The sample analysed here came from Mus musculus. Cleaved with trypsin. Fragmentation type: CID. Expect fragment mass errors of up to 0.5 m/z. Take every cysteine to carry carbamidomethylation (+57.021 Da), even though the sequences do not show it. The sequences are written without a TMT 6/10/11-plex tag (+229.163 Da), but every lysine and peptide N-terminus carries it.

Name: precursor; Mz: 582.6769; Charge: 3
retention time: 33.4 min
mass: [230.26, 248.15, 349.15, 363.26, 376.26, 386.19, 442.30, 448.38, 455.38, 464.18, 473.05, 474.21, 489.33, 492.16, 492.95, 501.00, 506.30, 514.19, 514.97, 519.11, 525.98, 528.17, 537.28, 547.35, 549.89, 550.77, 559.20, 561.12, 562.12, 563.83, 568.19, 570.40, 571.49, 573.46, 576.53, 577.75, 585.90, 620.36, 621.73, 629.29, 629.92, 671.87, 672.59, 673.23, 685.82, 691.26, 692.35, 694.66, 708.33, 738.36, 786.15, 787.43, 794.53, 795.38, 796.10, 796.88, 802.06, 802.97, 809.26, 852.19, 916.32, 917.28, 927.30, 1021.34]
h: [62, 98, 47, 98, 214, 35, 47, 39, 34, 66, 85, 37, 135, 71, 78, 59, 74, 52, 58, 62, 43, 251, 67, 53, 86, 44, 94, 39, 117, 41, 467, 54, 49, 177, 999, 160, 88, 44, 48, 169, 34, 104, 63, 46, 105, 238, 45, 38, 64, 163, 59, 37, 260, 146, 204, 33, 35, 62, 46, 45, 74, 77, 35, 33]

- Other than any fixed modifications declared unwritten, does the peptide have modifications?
  No modification to report.

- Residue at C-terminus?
  It is lysine (K).

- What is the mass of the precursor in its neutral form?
  1745.009 Da, where the mass equals 3 times (m/z − 1.00728).

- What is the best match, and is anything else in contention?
  RPLETTQDSLK
Match confidence: confident

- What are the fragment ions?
  363.26 [b4²⁺]; 376.26 [y1]; 386.19 [b1]; 489.33 [y2]; 528.17 [b7²⁺]; 568.19 [a3]; 585.90 [b8²⁺]; 629.29 [b9²⁺]; 671.87 [y10-H2O²⁺]; 685.82 [b10²⁺]; 691.26 [y4]; 692.35 [y4 13C]

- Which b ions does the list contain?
  b1, b4, b7, b8, b9 and b10.

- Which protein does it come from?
  HCLS1-binding protein 3 (Hs1bp3, Q3TC93), residues 258 to 268.

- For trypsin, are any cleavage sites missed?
  Missed sites: 0.